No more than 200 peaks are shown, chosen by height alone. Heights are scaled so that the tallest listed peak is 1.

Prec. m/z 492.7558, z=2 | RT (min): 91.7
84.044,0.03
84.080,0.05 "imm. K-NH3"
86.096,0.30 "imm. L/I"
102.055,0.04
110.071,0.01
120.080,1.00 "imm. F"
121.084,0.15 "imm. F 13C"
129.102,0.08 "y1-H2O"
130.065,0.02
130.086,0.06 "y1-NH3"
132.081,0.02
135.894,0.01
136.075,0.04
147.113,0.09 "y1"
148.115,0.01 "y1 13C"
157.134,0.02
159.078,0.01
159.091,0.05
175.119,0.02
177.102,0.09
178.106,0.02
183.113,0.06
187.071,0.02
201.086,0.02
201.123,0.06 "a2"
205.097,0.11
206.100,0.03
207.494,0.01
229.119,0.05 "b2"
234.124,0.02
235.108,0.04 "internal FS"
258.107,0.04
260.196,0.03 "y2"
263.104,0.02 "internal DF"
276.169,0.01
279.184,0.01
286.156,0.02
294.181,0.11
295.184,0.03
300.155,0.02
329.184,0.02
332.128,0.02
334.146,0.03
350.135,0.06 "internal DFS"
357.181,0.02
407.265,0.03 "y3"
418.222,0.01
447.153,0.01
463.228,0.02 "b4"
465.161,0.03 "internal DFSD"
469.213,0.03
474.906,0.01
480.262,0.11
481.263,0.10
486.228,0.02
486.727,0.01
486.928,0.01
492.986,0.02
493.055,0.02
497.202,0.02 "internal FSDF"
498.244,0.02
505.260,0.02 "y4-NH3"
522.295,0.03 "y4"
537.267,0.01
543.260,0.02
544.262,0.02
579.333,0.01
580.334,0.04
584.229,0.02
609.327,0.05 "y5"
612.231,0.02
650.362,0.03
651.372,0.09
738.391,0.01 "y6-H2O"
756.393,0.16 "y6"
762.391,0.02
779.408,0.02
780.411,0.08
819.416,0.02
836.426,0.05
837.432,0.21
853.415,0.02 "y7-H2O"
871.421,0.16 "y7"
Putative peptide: IDFSDFLK (secure, 99%)
Modifications: none
Chemical formula: C47H69N9O14
Theoretical neutral mass: 983.4964 Da
Explained intensity: 56%
Protein match: Inactive ATP-dependent zinc metalloprotease FTSHI 4 (KIW84_051984, A0A9D4WMH4)
Residues: 134-141
Taxon: Pisum sativum
Measured neutral mass: 983.497 Da
Order not shown by the fragments: none
Probable second peptide in the scan: FGEAVWFK, 2+, precursor 492.25. Ions: b2 205.097, y2 294.181, y3 480.262, y4 579.333, y6 779.408, y7 836.426

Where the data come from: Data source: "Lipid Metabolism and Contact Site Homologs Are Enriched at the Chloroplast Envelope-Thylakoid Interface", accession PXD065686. The sample was obtained from Lathyrus oleraceus. enzyme=trypsin. Data acquired on Orbitrap Eclipse.